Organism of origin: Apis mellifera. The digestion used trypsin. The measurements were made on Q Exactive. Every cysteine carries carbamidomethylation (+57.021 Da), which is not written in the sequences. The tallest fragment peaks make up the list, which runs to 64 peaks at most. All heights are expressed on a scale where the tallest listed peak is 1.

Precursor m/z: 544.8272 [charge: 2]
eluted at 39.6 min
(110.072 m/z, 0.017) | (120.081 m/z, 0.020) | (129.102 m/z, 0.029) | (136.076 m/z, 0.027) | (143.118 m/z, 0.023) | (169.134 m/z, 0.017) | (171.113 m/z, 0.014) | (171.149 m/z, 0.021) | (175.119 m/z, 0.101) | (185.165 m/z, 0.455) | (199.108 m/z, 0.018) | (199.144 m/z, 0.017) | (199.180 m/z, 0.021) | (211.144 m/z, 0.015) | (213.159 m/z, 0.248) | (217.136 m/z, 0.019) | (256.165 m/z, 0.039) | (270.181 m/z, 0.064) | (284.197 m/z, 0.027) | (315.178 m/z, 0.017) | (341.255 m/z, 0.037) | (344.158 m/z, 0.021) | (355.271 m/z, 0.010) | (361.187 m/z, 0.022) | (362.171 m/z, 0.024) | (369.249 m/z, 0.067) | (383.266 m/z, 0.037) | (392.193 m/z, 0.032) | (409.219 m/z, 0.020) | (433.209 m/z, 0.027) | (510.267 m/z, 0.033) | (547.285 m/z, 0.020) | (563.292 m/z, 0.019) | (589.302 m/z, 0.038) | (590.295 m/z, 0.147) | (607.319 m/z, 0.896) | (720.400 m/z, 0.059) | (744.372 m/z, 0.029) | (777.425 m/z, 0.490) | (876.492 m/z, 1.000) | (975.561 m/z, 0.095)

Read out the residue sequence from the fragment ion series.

A precursor at m/z 544.8272 with charge 2+ means a neutral mass of 1087.640 Da.

y series, C-terminal residue first, counted from water plus a proton (19.018):
y1 175.119: +156.101 = R
y3 409.219: +234.100 = a mass that would fit A + Y, or F + S, or H + P
y4 510.267: +101.048 = T
y5 607.319: +97.052 = P
y6 720.400: +113.081 = L/I
y7 777.425: +57.025 = G
y8 876.492: +99.067 = V
y9 975.561: +99.069 = V
Interval from the last y ion to the full peptide (MH+): 113.09 = L/I

From a start of one proton (1.007), the b ions read from the N-terminal end:
b2 213.159: +212.152 = a mass that would fit L/I + V
b? 369.249: +156.090 = a mass that would fit R, or G + V

So far the sequence reads LVVGLPT[234.100 Da]R, with masses in place of the unread parts. L is written for L/I.

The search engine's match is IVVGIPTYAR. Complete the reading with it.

234.100 = YA (calculated 234.100)
The whole peptide comes to 1087.639 Da, against 1087.640 measured.

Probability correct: 99%
Annotation: y1 175.12 | y3 409.22 | y4 510.27 | y5 607.32 | y6 720.40 | y7 777.43 | y8 876.49 | y9 975.56 | b2 213.16 | b4 369.25 | y3-NH3 392.19 | y5-NH3 590.30 | a2 185.17 | a4 341.26 | int(GI-CO) 143.12 | int(GI) 171.11 | int(VV-CO) 171.15 | int(PT) 199.11 | int(VV) 199.14 | int(IP) 211.14 | int(VVG) 256.17 | int(VGI) 270.18 | int(PTY-H2O) 344.16 | int(PTY) 362.17 | int(PTYA) 433.21 | immonium Y 136.08